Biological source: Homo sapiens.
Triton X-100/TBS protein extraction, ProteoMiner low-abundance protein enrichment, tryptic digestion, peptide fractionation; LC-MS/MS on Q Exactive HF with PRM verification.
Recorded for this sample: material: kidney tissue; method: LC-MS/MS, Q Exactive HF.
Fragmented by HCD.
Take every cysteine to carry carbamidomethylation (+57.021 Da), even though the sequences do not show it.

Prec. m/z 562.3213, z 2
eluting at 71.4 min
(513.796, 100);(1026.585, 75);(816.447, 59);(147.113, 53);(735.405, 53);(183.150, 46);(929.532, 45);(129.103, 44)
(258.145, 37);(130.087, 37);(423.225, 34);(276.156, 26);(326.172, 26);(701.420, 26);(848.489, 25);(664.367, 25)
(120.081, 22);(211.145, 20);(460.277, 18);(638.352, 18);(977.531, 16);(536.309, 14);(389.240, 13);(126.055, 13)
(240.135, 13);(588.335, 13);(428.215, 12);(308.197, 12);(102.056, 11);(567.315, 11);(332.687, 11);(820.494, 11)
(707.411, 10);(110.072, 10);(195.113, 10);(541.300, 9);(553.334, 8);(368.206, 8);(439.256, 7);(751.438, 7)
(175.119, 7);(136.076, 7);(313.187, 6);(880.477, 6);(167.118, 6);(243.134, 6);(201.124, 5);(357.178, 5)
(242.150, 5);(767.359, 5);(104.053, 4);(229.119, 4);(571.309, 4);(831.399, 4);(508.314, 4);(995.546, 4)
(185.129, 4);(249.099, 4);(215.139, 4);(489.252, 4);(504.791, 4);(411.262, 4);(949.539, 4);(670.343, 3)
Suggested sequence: PPLDLQALEK
Chance of being right: 99%
Next best: none close
Modifications: none | Formula: C51H86N12O16 | Precursor error: -0.4 ppm | Explained intensity: 86% | Bond coverage: 9 of 9 | From protein: Pyruvate carboxylase, mitochondrial (PC, P11498) | Protein positions: 983-992 | Neutral mass: 1122.628 Da | Order not shown by the fragments: none
Annotation:
- 102.056: E immonium
- 129.103: y1-18
- 130.087: y1-17
- 147.113: y1
- 167.118: a2
- 183.150: PL-28 internal
- 185.129: AL internal
- 195.113: b2
- 201.124: LD-28 internal
- 211.145: PL internal
- 215.139: LE-28 internal
- 229.119: LD internal
- 242.150: LQ internal
- 243.134: LE internal
- 258.145: y2-18
- 276.156: y2
- 308.197: b3
- 313.187: LQA internal
- 326.172: PLD internal
- 357.178: DLQ internal
- 389.240: y3
- 423.225: b4
- 428.215: DLQA internal
- 439.256: PLDL internal
- 460.277: y4
- 504.791: y9-18(2+)
- 508.314: a5
- 513.796: y9(2+)
- 536.309: b5
- 567.315: PLDLQ internal
- 571.309: y5-17
- 588.335: y5
- 638.352: PLDLQA internal
- 664.367: b6
- 701.420: y6
- 707.411: a7
- 735.405: b7
- 816.447: y7
- 820.494: a8
- 848.489: b8
- 929.532: y8
- 949.539: a9
- 977.531: b9
- 1026.585: y9